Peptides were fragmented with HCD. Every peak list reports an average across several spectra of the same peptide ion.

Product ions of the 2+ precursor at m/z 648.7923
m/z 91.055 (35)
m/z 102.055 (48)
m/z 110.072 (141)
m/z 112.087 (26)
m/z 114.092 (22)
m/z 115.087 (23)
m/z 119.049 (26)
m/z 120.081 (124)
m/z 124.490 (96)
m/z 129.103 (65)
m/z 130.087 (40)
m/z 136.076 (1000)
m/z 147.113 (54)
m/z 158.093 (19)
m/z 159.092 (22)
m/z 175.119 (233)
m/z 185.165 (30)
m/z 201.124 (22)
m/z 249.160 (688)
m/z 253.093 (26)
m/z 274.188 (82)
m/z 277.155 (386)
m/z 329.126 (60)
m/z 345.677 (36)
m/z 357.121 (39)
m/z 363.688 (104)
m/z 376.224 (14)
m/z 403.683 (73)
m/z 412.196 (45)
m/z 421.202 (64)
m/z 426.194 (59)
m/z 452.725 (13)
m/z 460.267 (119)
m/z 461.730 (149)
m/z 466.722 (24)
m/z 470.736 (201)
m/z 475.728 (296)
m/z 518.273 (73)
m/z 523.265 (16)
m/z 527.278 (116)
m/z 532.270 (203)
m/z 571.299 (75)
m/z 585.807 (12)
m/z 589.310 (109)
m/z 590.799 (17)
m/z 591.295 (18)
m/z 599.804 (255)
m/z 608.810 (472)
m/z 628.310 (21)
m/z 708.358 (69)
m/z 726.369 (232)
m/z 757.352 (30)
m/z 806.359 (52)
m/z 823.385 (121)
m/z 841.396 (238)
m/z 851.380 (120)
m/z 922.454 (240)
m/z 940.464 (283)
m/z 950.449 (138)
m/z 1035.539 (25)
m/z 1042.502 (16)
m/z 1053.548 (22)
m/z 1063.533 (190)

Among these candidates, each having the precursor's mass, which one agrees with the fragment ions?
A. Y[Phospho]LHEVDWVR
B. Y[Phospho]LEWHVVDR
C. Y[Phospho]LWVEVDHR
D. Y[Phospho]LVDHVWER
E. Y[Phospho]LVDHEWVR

Select E (Y[Phospho]LVDHEWVR).

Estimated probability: 99%
Interpreted peaks:
175.119 → y1
274.188 → y2
460.267 → y3
589.310 → y4
726.369 → y5
363.688 → y5 2+
841.396 → y6
421.202 → y6 2+
940.464 → y7
470.736 → y7 2+
1053.548 → y8
527.278 → y8 2+
357.121 → b2
158.093 → y1-NH3
571.299 → y4-H2O
708.358 → y5-H2O
823.385 → y6-H2O
412.196 → y6-H2O 2+
922.454 → y7-H2O
461.730 → y7-H2O 2+
1035.539 → y8-H2O
518.273 → y8-H2O 2+
329.126 → a2
599.804 → p-H3PO4 2+
253.093 → int DH
102.055 → Imm-E
110.072 → Imm-H
112.087 → Imm-R-NH3
136.076 → Imm-Y
159.092 → Imm-W